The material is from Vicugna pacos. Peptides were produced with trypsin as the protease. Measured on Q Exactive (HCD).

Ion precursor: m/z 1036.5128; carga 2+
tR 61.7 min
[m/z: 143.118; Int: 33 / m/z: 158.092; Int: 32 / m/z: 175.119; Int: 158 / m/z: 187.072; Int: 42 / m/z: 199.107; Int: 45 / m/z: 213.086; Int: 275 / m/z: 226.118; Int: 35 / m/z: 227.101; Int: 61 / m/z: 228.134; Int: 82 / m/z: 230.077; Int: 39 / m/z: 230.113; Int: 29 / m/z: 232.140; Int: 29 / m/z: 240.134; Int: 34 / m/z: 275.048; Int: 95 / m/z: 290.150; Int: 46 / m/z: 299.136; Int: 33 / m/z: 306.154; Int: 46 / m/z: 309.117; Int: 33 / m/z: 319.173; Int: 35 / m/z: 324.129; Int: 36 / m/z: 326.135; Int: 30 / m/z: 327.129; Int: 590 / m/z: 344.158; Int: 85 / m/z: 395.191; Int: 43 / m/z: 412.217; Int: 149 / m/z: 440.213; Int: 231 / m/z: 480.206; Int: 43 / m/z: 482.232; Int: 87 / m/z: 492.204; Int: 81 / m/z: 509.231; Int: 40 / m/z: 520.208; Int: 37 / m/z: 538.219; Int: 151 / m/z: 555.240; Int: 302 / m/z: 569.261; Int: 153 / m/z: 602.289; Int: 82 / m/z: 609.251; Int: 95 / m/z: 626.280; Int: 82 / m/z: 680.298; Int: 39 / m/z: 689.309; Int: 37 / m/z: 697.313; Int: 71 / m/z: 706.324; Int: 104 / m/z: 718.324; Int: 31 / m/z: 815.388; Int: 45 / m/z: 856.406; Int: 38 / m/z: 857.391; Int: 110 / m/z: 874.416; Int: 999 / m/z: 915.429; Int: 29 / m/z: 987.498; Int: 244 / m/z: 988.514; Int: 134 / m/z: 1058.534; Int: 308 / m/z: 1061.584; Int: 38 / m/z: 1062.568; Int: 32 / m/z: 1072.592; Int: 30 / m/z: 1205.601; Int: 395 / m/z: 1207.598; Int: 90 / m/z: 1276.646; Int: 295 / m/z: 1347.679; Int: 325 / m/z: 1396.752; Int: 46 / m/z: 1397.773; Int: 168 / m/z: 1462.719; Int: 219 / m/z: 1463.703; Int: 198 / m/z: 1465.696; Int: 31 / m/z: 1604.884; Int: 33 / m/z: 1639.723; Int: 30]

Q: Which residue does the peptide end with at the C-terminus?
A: Arginine, written R.

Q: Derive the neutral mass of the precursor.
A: A neutral mass of 2071.011 Da follows from (m/z − 1.00728) × 2.

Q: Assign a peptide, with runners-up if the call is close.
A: GIPDNLDAAFALPAHSYSGR - confident

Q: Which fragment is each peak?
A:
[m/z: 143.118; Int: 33 a2+ / m/z: 158.092; Int: 32 y1-NH3+ / m/z: 175.119; Int: 158 y1+ / m/z: 187.072; Int: 42 int(DA) / m/z: 199.107; Int: 45 none / m/z: 213.086; Int: 275 int(PD) / m/z: 226.118; Int: 35 none / m/z: 227.101; Int: 61 none / m/z: 228.134; Int: 82 int(NL) / m/z: 230.077; Int: 39 int(DN) / m/z: 230.113; Int: 29 none / m/z: 232.140; Int: 29 y2+ / m/z: 240.134; Int: 34 none / m/z: 275.048; Int: 95 none / m/z: 290.150; Int: 46 int(AAF) / m/z: 299.136; Int: 33 none / m/z: 306.154; Int: 46 int(PAH) / m/z: 309.117; Int: 33 none / m/z: 319.173; Int: 35 y3+ / m/z: 324.129; Int: 36 none / m/z: 326.135; Int: 30 none / m/z: 327.129; Int: 590 int(PDN) / m/z: 344.158; Int: 85 none / m/z: 395.191; Int: 43 none / m/z: 412.217; Int: 149 none / m/z: 440.213; Int: 231 int(IPDN) / m/z: 480.206; Int: 43 b5-NH3+ / m/z: 482.232; Int: 87 y4+ / m/z: 492.204; Int: 81 none / m/z: 509.231; Int: 40 none / m/z: 520.208; Int: 37 none / m/z: 538.219; Int: 151 none / m/z: 555.240; Int: 302 int(PDNLD) / m/z: 569.261; Int: 153 y5+ / m/z: 602.289; Int: 82 none / m/z: 609.251; Int: 95 none / m/z: 626.280; Int: 82 int(PDNLDA) / m/z: 680.298; Int: 39 none / m/z: 689.309; Int: 37 y6-NH3+ / m/z: 697.313; Int: 71 none / m/z: 706.324; Int: 104 y6+ / m/z: 718.324; Int: 31 none / m/z: 815.388; Int: 45 none / m/z: 856.406; Int: 38 y8-H2O+ / m/z: 857.391; Int: 110 y8-NH3+ / m/z: 874.416; Int: 999 y8+ / m/z: 915.429; Int: 29 none / m/z: 987.498; Int: 244 y9+ / m/z: 988.514; Int: 134 none / m/z: 1058.534; Int: 308 y10+ / m/z: 1061.584; Int: 38 none / m/z: 1062.568; Int: 32 none / m/z: 1072.592; Int: 30 none / m/z: 1205.601; Int: 395 y11+ / m/z: 1207.598; Int: 90 none / m/z: 1276.646; Int: 295 y12+ / m/z: 1347.679; Int: 325 y13+ / m/z: 1396.752; Int: 46 none / m/z: 1397.773; Int: 168 none / m/z: 1462.719; Int: 219 y14+ / m/z: 1463.703; Int: 198 none / m/z: 1465.696; Int: 31 none / m/z: 1604.884; Int: 33 none / m/z: 1639.723; Int: 30 none]

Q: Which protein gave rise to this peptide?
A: Vitronectin (VTN, A0A6J0AW18), residues 271 to 290.

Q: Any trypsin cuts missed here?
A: No missed cleavages.

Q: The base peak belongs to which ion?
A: Assignment for m/z 874.416: y8+, i.e. the last 8 residues (PAHSYSGR), charge 1+.

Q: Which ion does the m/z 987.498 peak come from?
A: Assignment for m/z 987.498: y9+, i.e. the last 9 residues (LPAHSYSGR), charge 1+.